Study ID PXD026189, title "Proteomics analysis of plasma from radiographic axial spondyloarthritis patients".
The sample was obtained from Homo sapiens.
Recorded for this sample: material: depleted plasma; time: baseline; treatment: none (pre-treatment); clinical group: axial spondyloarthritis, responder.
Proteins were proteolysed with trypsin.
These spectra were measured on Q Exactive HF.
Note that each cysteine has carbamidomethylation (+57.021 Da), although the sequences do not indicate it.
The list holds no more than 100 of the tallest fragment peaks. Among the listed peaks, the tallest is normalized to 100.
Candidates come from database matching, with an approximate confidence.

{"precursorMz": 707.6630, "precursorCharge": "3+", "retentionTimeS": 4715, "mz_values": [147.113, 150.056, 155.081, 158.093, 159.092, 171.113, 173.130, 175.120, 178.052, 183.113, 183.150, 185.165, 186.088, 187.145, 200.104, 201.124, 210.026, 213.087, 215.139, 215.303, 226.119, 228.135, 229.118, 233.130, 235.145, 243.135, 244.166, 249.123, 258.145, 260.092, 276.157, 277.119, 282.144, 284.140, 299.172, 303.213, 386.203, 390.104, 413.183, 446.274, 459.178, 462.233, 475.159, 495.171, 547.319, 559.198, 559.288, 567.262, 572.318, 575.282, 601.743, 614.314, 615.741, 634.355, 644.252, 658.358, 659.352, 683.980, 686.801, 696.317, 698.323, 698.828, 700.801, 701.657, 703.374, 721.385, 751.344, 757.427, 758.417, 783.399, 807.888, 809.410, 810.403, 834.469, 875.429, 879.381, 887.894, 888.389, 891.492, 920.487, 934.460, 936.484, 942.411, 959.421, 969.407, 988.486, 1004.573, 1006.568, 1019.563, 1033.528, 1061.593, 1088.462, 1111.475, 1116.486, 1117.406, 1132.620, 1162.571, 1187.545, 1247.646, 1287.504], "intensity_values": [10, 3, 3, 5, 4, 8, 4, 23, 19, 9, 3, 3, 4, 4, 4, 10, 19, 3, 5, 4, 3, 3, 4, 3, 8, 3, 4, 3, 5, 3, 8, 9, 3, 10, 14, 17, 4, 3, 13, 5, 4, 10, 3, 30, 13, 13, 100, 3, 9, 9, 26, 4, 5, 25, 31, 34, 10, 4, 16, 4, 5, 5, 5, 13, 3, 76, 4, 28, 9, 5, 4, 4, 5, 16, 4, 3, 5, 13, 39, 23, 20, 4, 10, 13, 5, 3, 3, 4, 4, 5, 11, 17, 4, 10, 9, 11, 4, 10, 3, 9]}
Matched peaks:
175.120,y1 +R
446.274,y4 +ASL
547.319,y5 +T
634.355,y6 +S
721.385,y7 +S
834.469,y8 +I
891.492,y9 +G
1004.573,y10 +L
1061.593,y11 +G
1132.620,y12 +A
1247.646,y13 +D
751.344,y15++ +SE[Cation:K]
807.888,y16++ +L
887.894,y17++ +C
683.980,y20+++ +GAF
200.104,b3 +AGA
1117.406,b11
1287.504,b13 +LG
158.093,y1-NH3
703.374,y7-H2O
698.828,y14-H2O++
879.381,y17-NH3++
701.657,prec-H2O+++
228.135,internal GLG
258.145,internal GIS
299.172,internal AGLG
Best candidate: AGAFCLSEDAGLGISSTASLR and a potassium ion in place of a proton (+37.956 Da), position not fixed by the fragments
Assignment confidence: good
Other contenders: none